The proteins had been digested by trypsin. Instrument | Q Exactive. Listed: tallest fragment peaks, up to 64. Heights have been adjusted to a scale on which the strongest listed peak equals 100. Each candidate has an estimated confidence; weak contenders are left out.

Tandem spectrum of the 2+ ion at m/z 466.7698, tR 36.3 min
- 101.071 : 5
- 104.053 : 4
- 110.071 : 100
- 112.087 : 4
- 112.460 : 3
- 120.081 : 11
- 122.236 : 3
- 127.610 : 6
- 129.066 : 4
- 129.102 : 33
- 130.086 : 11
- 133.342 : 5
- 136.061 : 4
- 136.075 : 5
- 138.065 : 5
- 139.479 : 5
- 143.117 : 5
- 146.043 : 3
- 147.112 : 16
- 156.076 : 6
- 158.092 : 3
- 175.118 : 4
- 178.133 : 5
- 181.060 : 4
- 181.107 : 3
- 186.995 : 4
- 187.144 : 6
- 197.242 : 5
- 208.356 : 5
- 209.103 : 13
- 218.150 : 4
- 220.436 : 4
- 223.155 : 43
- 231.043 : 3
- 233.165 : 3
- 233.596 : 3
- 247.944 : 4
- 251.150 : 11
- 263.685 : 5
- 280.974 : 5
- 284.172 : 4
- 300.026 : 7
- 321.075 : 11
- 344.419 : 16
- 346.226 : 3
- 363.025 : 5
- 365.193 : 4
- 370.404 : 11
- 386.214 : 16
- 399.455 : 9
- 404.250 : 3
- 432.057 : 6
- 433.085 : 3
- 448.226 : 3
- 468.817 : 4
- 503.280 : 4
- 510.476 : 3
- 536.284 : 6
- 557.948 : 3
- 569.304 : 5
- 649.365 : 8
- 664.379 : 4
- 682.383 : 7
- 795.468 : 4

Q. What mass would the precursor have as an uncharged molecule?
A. 931.525 Da, calculated as (m/z − 1.00728) × 2.

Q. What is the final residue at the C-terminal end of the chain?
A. It is lysine (K).

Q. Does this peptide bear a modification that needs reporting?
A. No, nothing to report.

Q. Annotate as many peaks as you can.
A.
147.112: y1
284.172: y2
569.304: y5
682.383: y6
795.468: y7
251.150: b2
649.365: b6
129.102: y1-18
130.086: y1-17
664.379: y6-18
346.226: b3-18
223.155: a2
110.071: Imm-H

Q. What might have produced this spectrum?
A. HILGLDHK
P(correct): 99%
Close rivals: none found

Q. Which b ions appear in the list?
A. b2 and b6.

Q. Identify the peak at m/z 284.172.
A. m/z 284.172 = y2; the last 2 residues (HK), charge 1+.